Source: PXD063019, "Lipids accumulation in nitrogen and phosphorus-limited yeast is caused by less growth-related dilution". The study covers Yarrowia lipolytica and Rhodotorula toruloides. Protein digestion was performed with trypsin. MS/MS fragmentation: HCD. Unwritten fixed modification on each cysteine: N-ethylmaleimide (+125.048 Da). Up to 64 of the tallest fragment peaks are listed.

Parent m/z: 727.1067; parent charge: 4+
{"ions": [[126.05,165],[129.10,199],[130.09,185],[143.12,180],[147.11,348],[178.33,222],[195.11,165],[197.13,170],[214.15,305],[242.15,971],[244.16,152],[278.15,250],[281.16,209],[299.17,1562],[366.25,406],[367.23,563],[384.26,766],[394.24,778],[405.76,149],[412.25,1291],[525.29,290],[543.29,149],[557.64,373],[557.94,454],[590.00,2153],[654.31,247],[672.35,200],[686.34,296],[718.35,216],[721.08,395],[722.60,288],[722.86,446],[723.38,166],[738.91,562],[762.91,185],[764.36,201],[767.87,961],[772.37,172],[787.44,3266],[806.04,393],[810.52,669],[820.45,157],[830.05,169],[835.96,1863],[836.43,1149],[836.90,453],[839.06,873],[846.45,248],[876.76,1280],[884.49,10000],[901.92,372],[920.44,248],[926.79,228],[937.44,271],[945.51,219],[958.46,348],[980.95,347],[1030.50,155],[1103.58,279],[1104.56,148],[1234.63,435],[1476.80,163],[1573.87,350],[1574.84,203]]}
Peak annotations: 147.11 y1 +K, 278.15 y2 +M, 767.87 y13 2+, 557.94 y14 3+ +H, 901.92 y15 2+ +M, 937.44 y16 2+ +A, 980.95 y17 2+ +S, 654.31 y17 3+, 1030.50 y18 2+ +V, 242.15 b2 +LQ, 846.45 b7, 945.51 b8 +V, 1103.58 b10 +SA, 1234.63 b11 +M, 686.34 b12 2+ +H, 772.37 b14 2+ +GD, 806.04 b21 3+, 839.06 b22 3+ +V, 876.76 b23 3+ +I, 920.44 b24 3+ +M, 129.10 y1-H2O, 130.09 y1-NH3, 543.29 b10-H2O 2+, 214.15 a2, 722.60 precursor-H2O 4+, 722.86 precursor-NH3 4+
Candidate: LQAREFTVSAMHGDMEQAQREVIMK (confidence 0.99)
Elemental formula: C122H201N37O39S3; Backbone bonds with an ion: 12 of 24; Neutral mass: 2904.398 Da; Order not shown by the fragments: L1-Q2, A3-T7, G13-D14, M15-E21
Likely interfering peptide: QLGIPPPPPSQAADVRPTLPK (3+), giving 244.16 y2, 299.17 b3, 412.25 b4, 810.52 y7, 1573.87 y15